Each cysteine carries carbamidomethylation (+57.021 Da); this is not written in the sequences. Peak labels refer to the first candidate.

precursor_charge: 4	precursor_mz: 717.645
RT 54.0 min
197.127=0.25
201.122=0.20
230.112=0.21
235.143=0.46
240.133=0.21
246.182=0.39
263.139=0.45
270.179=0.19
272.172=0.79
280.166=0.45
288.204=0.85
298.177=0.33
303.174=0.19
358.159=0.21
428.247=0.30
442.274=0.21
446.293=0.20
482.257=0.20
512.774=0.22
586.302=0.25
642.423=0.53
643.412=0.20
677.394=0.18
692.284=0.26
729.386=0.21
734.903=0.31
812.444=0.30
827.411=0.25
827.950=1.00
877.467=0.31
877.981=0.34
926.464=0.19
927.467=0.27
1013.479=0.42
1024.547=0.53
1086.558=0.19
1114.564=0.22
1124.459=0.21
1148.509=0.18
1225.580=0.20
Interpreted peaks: 246.182 y2 +VK, 446.293 y4 +TV, 642.423 y6 +PV, 677.394 y12++, 734.903 y13++ +D, 827.950 y14++ +W, 877.467 y15++ +V, 270.179 b3 +GVL, 280.166 internal-PVT-H2O, 298.177 internal-PVT, 428.247 internal-LGEK
Peptide matches:
  GVLGEKLGMTQVWDENNRVVPVTVVK (0.90)
Modifications: none
Monoisotopic mass: 2866.5375 Da
Bonds covered: 8 of 25
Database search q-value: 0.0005
Organism: Streptomyces peucetius
Order not shown by the fragments: G1-L3, G4-Q11, E15-V20, P21-V22, T23-V24, V25-K26

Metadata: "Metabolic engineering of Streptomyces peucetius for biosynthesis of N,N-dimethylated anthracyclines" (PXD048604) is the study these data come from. The sample material stems from Streptomyces peucetius subsp. caesius. For digestion, trypsin was used. The measurements used Q Exactive HF as the mass spectrometer and HCD for fragmentation.